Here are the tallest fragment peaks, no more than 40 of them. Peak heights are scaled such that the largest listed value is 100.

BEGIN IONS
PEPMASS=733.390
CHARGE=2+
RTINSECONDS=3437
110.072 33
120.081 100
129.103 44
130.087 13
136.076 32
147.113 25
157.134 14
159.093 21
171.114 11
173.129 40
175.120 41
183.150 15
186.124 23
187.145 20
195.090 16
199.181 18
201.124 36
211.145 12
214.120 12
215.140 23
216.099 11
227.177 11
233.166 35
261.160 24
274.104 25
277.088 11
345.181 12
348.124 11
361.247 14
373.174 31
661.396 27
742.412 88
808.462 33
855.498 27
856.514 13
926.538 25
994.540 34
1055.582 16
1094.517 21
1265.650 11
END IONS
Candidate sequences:
#1 VTGDVWFGSGVTLK 99%
Modified residues: none; Elemental formula: C68H104N16O20; Explained intensity: 45%; Cleavages seen: 7 of 13; Precursor neutral mass: 1464.765 Da
What each peak is: y1+ 147.113, y3+ 361.247, y7+ 661.396, y8+ 808.462, y9+ 994.540, y12+ 1265.650, b2+ 201.124, b4+ 373.174, y1-H2O+ 129.103, y1-NH3+ 130.087, a2+ 173.129, a4+ 345.181, int(TGD) 274.104, imm(F) 120.081, imm(W) 159.093

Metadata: Proteins were proteolysed with trypsin. For these spectra the fragmentation method was HCD.